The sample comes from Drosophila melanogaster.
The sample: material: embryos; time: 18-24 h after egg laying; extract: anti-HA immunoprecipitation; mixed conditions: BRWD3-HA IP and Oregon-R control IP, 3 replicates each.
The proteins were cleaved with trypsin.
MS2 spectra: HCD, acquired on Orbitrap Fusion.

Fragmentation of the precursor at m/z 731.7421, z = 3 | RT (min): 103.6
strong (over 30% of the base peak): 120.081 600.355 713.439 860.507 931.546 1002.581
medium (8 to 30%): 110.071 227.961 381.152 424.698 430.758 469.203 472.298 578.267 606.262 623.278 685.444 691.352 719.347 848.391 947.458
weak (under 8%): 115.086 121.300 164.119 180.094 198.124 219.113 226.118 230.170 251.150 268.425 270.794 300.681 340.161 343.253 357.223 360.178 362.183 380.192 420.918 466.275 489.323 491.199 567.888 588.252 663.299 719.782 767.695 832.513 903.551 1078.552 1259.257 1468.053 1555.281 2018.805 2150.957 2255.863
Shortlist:
1) (+229.16)-LEQLFAALPQNEHLEVL: 99%
Mods: a TMT 6/10/11-plex tag on the N-terminus; Calculated mass: 2192.2044 Da; Error: +0.0 ppm; Explained intensity: 74%; Bond coverage: 8 of 16; Order not shown by the fragments: P9-L17
Peak labels:
  110.071 immonium H
  120.081 immonium F
  198.124 PQ-CO internal
  219.113 FA internal
  226.118 PQ internal
  230.170 intact tag
  251.150 HL internal
  340.161 PQN internal
  343.253 b1+
  362.183 EHL-H2O internal
  380.192 EHL internal
  381.152 NEH internal
  469.203 PQNE internal
  472.298 b2+
  600.355 b3+
  606.262 PQNEH internal
  685.444 a4+
  713.439 b4+
  719.347 PQNEHL internal
  832.513 a5+
  860.507 b5+
  903.551 a6+
  931.546 b6+
  1002.581 b7+
  1078.552 y9+